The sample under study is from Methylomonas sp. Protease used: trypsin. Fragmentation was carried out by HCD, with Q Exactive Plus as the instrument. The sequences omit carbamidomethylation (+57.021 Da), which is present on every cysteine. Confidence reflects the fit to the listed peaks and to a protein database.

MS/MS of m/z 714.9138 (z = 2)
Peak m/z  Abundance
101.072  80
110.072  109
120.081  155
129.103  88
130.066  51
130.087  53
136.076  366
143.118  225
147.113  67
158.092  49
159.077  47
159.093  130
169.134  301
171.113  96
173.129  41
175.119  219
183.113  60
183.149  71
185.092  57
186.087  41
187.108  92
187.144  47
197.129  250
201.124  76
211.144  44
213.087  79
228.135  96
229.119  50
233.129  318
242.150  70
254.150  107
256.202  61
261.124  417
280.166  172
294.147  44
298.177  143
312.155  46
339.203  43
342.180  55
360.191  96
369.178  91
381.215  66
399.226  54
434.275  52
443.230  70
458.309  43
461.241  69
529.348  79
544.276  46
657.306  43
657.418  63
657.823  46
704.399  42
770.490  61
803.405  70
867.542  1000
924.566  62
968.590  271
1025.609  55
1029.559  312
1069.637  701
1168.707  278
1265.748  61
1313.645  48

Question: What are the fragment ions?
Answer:
m/z 175.119: y1
m/z 458.309: y4
m/z 529.348: y5
m/z 770.490: y7
m/z 867.542: y8
m/z 434.275: y8^2
m/z 968.590: y9
m/z 1069.637: y10
m/z 1168.707: y11
m/z 1265.748: y12
m/z 261.124: b2
m/z 360.191: b3
m/z 461.241: b4
m/z 158.092: y1-NH3
m/z 342.180: b3-H2O
m/z 443.230: b4-H2O
m/z 544.276: b5-H2O
m/z 233.129: a2
m/z 143.118: internal GL-CO
m/z 169.134: internal PV-CO
m/z 171.113: internal GL
m/z 173.129: internal VT-CO
m/z 183.113: internal VT-H2O
m/z 183.149: internal PL-CO
m/z 197.129: internal PV
m/z 201.124: internal VT
m/z 211.144: internal PL
m/z 242.150: internal LQ
m/z 280.166: internal PVT-H2O
m/z 298.177: internal PVT
m/z 339.203: internal PLQ
m/z 399.226: internal PVTT
m/z 101.072: imm. Q
m/z 136.076: imm. Y

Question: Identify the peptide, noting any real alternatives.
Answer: YPVTTPLQAGLLR - very strong, 99%

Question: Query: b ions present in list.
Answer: b2, b3 and b4.

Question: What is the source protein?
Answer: Methane monooxygenase/ammonia monooxygenase subunit B (A1332_21265, A0A177LX92, Methylomonas methanica), residues 258 to 270 (other genes whose proteins hold it: 4).